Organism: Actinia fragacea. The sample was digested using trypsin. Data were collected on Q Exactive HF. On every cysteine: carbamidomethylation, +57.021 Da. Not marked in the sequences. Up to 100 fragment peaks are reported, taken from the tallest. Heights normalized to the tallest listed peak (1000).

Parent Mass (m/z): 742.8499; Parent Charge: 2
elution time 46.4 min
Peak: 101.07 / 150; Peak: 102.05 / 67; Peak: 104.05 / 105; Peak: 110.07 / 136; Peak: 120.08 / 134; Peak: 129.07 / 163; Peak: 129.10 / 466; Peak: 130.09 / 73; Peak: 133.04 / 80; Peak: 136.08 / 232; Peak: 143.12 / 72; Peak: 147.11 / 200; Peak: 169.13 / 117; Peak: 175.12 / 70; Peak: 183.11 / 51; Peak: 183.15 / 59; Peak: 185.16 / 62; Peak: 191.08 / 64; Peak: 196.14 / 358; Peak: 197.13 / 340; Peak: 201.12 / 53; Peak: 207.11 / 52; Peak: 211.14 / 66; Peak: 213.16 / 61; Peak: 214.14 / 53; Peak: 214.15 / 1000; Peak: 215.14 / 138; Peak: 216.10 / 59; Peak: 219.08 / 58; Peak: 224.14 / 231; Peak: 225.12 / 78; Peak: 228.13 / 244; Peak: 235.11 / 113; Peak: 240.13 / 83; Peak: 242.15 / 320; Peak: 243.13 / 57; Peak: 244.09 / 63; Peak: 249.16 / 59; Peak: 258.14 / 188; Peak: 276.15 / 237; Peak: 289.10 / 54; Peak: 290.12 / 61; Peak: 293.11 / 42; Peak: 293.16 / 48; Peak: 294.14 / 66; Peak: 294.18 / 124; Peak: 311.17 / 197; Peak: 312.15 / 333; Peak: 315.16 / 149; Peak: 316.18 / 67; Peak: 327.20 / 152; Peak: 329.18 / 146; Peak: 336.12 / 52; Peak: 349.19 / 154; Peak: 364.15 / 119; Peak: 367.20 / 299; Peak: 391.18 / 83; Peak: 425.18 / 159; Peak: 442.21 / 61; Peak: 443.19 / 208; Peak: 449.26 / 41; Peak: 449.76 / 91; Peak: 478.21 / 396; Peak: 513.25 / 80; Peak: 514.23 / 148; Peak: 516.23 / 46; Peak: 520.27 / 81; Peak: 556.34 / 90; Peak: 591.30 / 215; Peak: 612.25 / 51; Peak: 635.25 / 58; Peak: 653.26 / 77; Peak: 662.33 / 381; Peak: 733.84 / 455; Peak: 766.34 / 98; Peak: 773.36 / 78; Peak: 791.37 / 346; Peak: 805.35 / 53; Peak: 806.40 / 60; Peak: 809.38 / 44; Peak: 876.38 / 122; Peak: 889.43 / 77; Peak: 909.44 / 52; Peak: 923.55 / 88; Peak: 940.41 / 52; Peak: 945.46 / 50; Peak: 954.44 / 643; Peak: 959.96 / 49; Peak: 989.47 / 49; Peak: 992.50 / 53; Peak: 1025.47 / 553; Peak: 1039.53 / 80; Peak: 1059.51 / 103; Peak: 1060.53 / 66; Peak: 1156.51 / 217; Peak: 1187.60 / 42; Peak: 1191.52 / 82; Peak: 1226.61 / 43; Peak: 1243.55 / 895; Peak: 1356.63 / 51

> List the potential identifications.
QISMAYEALSDEK (confident, 99%)

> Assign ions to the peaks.
214.15: a2 | 1243.55: y11 | 954.44: y8 | 1025.47: y9 | 129.10: y1-H2O | 733.84: parent-H2O^2 | 478.21: y4 | 662.33: y6 | 791.37: y7 | 312.15: b3-NH3 | 242.15: b2 | 276.15: y2 | 136.08: imm. Y | 224.14: b2-H2O | 1156.51: y10 | 591.30: y5 | 443.19: b4-NH3 | 147.11: y1 | 311.17: b3-H2O | 258.14: y2-H2O | 101.07: a1 | 514.23: b5-NH3 | 329.18: b3 | 876.38: b8-H2O | 364.15: internal AYE | 235.11: internal AY | 104.05: imm. M | 391.18: y3 | 1191.52: b11-H2O | 513.25: y9^2 | 225.12: b2-NH3 | 773.36: y7-H2O | 130.09: y1-NH3 | 102.05: imm. E | 191.08: internal SM-CO | 290.12: internal SMA | 442.21: b4-H2O | 219.08: internal SM | 201.12: internal IS | 805.35: b7-H2O | 207.11: internal AY-CO | 1356.63: y12 | 183.11: internal IS-H2O | 989.47: b9-H2O | 293.11: internal YE

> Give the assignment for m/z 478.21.
The ion y4 gives the peak at m/z 478.21; it corresponds to the last 4 residues (SDEK), charge 1+.

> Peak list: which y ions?
y1, y2, y3, y4, y5, y6, y7, y8, y9, y10, y11 and y12.